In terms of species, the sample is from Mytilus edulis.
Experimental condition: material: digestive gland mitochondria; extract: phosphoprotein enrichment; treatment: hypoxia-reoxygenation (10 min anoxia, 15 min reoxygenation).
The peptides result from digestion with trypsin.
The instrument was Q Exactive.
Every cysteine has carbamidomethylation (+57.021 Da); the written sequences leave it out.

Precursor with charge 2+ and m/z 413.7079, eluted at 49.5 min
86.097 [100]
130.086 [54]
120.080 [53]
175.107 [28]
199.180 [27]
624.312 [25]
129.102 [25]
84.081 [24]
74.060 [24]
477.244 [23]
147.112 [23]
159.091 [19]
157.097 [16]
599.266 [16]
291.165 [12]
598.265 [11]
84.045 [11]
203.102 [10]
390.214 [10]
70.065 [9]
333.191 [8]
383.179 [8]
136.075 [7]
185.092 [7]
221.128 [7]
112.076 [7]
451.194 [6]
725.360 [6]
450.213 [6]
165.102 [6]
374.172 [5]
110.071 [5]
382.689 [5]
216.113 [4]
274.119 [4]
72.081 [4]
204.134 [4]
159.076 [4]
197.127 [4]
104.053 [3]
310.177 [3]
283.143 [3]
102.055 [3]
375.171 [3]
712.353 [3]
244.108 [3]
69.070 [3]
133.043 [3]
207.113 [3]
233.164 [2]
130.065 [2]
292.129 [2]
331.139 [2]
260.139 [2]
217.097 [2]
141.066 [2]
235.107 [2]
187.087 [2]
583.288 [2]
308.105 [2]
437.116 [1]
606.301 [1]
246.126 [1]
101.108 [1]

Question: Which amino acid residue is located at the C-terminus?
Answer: Lysine, K.

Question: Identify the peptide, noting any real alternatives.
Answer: {"TTFSGWK": "very high, 99%"}

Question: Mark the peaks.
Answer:
74.060	a1
84.081	imm. K-NH3
101.108	imm. K
120.080	imm. F
129.102	y1-H2O
130.086	y1-NH3
147.112	y1
159.091	imm. W
175.107	a2
185.092	b2-H2O
203.102	b2
207.113	internal FS-CO
216.113	internal GW-CO
217.097	internal FS-H2O
235.107	internal FS
244.108	internal GW
274.119	internal FSG-H2O
292.129	internal FSG
331.139	internal SGW
333.191	y2
390.214	y3
477.244	y4
606.301	y5-H2O
624.312	y5
725.360	y6

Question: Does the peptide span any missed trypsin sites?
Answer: None.

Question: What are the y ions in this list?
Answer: y1, y2, y3, y4, y5 and y6.

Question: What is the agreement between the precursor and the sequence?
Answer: Compared with the calculated m/z (413.7083), the error amounts to -1.0 ppm.

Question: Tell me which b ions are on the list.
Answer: b2.